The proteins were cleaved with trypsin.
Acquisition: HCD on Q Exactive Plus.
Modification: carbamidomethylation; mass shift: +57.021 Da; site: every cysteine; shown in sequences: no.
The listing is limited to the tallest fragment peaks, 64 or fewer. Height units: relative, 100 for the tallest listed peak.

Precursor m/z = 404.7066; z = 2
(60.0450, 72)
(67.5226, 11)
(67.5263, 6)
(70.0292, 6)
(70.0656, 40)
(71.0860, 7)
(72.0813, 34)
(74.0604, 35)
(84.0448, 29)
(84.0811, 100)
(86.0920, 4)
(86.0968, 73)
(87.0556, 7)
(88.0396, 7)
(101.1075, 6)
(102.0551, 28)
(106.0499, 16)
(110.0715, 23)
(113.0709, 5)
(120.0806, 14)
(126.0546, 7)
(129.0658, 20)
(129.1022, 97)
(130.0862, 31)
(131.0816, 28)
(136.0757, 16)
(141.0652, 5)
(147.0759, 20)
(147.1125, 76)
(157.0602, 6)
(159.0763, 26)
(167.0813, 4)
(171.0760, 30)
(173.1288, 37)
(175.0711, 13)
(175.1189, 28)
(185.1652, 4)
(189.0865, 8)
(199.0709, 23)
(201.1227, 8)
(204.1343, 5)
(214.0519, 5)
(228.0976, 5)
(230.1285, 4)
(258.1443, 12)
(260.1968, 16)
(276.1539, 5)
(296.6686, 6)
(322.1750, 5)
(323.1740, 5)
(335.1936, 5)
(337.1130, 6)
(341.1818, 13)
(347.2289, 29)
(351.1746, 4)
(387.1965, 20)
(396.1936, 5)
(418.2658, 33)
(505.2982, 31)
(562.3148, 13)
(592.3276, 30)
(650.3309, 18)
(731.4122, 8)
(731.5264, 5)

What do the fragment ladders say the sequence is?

The neutral mass calculated from the precursor m/z 404.7066 and charge 2+ is 807.399 Da.

y ions in order from the C-terminus, measured from water plus a proton (19.018):
y1 147.1125: +128.0947 = K
y2 260.1968: +113.0843 = L/I
y3 347.2289: +87.0321 = S
y4 418.2658: +71.0369 = A
y5 505.2982: +87.0324 = S
y6 592.3276: +87.0294 = S
Interval from the last y ion to the full peptide (MH+): 216.08 = a gap that fits D + T, or E + S (order open)

What the steps support is <gap 216.08>SSASLK; they leave the rest open. I and L are not distinguished.

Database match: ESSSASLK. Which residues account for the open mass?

216.08 Da is ES, whose residues add up to 216.075.
Calculated mass 807.397 Da; observed 807.399 Da.

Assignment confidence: 99%
Assignments: immonium S (60.0450), immonium E-H2O (84.0448), immonium K-NH3 (84.0811), immonium L/I (86.0968), immonium K (101.1075), a1 (102.0551), y1-H2O (129.1022), y1-NH3 (130.0862), y1 (147.1125), a2 (189.0865), b2-H2O (199.0709), y4-NH3++ (201.1227), y2 (260.1968), y6++ (296.6686), y3 (347.2289), precursor-NH3++ (396.1936), y4 (418.2658), y5 (505.2982), y6 (592.3276)